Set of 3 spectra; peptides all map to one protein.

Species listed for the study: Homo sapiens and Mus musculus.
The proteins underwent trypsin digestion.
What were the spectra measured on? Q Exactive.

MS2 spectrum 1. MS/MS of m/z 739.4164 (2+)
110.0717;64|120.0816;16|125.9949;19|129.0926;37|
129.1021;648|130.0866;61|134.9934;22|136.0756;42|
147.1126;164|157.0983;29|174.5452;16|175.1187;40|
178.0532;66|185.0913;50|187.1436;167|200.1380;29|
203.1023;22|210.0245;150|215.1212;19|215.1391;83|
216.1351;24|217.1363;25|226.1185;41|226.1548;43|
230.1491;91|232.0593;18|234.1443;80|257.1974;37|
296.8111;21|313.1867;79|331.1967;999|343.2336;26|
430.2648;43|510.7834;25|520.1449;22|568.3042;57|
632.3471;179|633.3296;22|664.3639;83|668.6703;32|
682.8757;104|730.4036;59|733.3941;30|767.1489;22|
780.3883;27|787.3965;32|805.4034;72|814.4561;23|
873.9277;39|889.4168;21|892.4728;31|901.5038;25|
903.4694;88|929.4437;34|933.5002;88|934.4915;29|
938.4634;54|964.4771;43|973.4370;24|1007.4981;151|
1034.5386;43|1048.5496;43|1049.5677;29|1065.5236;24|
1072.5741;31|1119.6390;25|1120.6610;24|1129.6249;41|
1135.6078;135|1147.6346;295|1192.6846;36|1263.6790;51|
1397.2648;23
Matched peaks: y1 +K 147.1126, y2 +S 234.1443, y3 +P 331.1967, y4 +V 430.2648, y6 +SF 664.3639, y8 +ID 892.4728, y9 +D 1007.4981, y10 +K 1135.6078, y10++ 568.3042, y11 +K 1263.6790, y11++ 632.3471, y12++ +T 682.8757, b2 +IT 215.1391, b3 +K 343.2336, b7 814.4561, b8 +S 901.5038, b9 +F 1048.5496, b10 +V 1147.6346, y1-H2O 129.1021, y1-NH3 130.0866, y2-H2O 216.1351, y3-H2O 313.1867, b10-H2O 1129.6249, a2 187.1436, a10 1119.6390, parent-H2O++ 730.4036, int PS-CO 157.0983, int PS 185.0913, int TK 230.1491, int KK 257.1974, immonium F 120.0816
Best hit: ITKKDIDSFVPSK - 0.99

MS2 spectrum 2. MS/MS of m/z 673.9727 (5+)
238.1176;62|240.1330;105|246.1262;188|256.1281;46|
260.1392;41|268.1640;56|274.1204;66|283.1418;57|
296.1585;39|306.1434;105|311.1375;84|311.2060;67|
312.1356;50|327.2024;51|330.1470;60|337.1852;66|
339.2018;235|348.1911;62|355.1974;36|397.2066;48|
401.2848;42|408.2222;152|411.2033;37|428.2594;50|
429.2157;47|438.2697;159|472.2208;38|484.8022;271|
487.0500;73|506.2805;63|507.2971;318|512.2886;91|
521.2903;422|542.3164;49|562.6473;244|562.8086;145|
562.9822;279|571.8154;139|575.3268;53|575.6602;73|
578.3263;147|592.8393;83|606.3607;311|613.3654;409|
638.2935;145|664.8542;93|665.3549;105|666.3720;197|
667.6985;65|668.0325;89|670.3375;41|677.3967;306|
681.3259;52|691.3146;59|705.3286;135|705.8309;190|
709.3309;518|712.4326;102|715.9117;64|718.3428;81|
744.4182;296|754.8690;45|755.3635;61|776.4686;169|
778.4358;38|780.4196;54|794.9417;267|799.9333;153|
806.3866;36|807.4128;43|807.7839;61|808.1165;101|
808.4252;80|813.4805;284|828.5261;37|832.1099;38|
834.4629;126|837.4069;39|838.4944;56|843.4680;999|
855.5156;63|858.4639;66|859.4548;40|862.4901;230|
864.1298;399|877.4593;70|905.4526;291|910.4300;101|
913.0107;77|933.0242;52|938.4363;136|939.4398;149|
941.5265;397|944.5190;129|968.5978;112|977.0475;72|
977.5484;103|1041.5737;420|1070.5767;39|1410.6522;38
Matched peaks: y7 855.5156, y7++ 428.2594, y8 +I 968.5978, y8++ 484.8022, y9++ +D 542.3164, y10++ +T 592.8393, y11++ +F 666.3720, y12++ +V 715.9117, y13++ +G 744.4182, y14++ +T 794.9417, y15++ +P 843.4680, y15+++ 562.6473, y17++ +PV 941.5265, y18++ +A 977.0475, y25+++ 864.1298, b3 +VAP 268.1640, b4 +A 339.2018, b7 +PAA 578.3263, b8 +V 677.3967, b9 +V 776.4686, y7-NH3 838.4944, y15-H2O++ 834.4629, y17-NH3++ 933.0242, a4 311.2060, int PTG-H2O 238.1176, int APA 240.1330, int PTG 256.1281, int PPT 296.1585, int APAP 337.1852, int VFT 348.1911, int VPTG 355.1974, int PAPAA 408.2222, int PAAVV 438.2697, y15+++ M+1 562.9822, y18++ M+1 977.5484
Best hit: VAPAPAAVVPPTGPGMAPVPTGVFTDIPISNIRR - 0.99

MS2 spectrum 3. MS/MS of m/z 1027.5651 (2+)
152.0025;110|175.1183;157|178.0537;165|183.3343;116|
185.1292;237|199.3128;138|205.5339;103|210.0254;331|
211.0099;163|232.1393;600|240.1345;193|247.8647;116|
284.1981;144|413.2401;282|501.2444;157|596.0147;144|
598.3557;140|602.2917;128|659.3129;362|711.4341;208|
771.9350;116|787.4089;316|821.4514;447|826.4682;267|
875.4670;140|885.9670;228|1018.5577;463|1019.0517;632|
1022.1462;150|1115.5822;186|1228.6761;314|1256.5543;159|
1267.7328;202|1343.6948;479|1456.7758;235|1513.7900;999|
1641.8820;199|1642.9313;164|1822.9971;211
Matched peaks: y1 +R 175.1183, y2 +G 232.1393, y5 +GPD 501.2444, y6 +T 602.2917, y7 +G 659.3129, y8 +K 787.4089, y11 +TQV 1115.5822, y12 +L 1228.6761, y13 +D 1343.6948, y14 +I 1456.7758, y15 +G 1513.7900, y16 +K 1641.8820, y16++ 821.4514, y17++ +E 885.9670, b2 +LA 185.1292, b3 +V 284.1981, b4 +E 413.2401, b6 +KG 598.3557, b7 +I 711.4341, b8 +D 826.4682, b12 1267.7328, b18 1822.9971, parent-H2O++ 1018.5577, parent-NH3++ 1019.0517
Best hit: LAVEKGIDLTQVKGTGPDGR - 0.99

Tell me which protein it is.
Dihydrolipoyllysine-residue acetyltransferase component of pyruvate dehydrogenase complex, mitochondrial (DLAT, P10515, Homo sapiens).

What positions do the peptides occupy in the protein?
LAVEKGIDLTQVKGTGPDGR (364-383), ITKKDIDSFVPSK (384-396), VAPAPAAVVPPTGPGMAPVPTGVFTDIPISNIRR (397-430).

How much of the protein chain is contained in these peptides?
Residue count: 67 covered of 647 total (10%).